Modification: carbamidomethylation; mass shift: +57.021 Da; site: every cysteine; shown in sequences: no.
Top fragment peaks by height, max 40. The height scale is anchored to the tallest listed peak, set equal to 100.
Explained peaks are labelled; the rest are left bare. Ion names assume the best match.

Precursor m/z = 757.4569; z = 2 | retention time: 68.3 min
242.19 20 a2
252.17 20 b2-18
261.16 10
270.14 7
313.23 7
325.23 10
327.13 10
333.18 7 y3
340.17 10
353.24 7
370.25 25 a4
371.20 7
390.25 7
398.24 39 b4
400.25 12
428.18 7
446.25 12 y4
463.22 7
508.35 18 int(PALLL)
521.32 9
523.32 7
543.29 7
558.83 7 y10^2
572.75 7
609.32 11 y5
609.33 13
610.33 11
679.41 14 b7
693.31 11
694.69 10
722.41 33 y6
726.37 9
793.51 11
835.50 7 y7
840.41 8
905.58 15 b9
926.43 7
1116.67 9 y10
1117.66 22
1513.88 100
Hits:
1. [Formyl]-KIGAPALLLYIDAK - 0.15
2. K[Formyl]IGAPALLLYIDAK - 0.15

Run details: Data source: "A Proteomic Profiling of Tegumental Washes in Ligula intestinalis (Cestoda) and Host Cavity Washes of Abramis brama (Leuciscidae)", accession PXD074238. Digestion: trypsin. The data come from timsTOF Pro.